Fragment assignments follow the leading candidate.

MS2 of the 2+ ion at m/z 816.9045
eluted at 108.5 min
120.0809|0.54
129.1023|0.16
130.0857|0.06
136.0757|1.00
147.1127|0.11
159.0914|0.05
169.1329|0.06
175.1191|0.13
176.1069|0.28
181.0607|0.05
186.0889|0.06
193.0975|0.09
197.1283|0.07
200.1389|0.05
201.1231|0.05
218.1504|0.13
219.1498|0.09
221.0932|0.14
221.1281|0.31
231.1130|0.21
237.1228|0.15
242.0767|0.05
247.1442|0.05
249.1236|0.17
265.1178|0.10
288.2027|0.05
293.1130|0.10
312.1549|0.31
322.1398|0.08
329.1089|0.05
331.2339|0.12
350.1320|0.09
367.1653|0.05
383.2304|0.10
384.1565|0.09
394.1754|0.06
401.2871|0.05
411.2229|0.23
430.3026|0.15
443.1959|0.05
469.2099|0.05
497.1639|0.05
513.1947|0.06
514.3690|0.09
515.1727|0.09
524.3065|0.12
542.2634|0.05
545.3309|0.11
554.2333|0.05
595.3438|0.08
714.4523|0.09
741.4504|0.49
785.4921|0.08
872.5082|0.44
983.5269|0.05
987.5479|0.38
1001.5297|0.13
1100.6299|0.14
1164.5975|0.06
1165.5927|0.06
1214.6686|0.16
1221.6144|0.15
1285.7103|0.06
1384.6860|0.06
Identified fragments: y1 +K at 147.1127 | y2 +A at 218.1504 | y3 +L at 331.2339 | y4 +V at 430.3026 | y5 +D at 545.3309 | y7 +PV at 741.4504 | y9 +EM at 1001.5297 | y10 +Y at 1164.5975 | y11 +G at 1221.6144 | y12 +Y at 1384.6860 | b2 +FT at 249.1236 | b4 +YG at 469.2099 | y1-H2O at 129.1023 | y1-NH3 at 130.0857 | y2-H2O at 200.1389 | y2-NH3 at 201.1231 | y9-H2O at 983.5269 | b2-H2O at 231.1130 | b3-H2O at 394.1754 | a2 at 221.1281 | internal PV-CO at 169.1329 | internal YG-CO at 193.0975 | internal PV at 197.1283 | internal YG at 221.0932 | internal TY-CO at 237.1228 | internal TY at 265.1178 | internal YE at 293.1130 | internal PVD at 312.1549 | internal TYG at 322.1398 | internal GYE at 350.1320 | internal YGY at 384.1565 | internal PVDV at 411.2229 | internal MPVD at 443.1959 | internal YGYE at 513.1947 | internal PVDVL at 524.3065 | internal PVDVLA at 595.3438 | immonium F at 120.0809 | immonium Y at 136.0757 | y10 13C at 1165.5927
Match: FTYGYEMPVDVLAK [99%]
Modified residues: none
Molecular formula: C77H113N15O22S
Calculated mass: 1631.7905 Da
Backbone bonds with an ion: 10 of 13
Neutral mass: 1631.794 Da
Residues the ladder does not order: F1-T2, E6-M7, P8-V9
Further peaks fit a co-eluting peptide: GSDSANLDSAAELLIR (2+, m/z 816.41): y1 at 175.1191 | y2 at 288.2027 | y3 at 401.2871 | y4 at 514.3690 | y6 at 714.4523 | y7 at 785.4921 | y9 at 987.5479 | y10 at 1100.6299 | y11 at 1214.6686 | y12 at 1285.7103

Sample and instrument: The sample material stems from Glycine max. Sample conditions: material: leaf; setting: growth chamber, vermiculite; time: 28 days after planting. The digestion used trypsin. Mass spectrometer used: Q Exactive HF.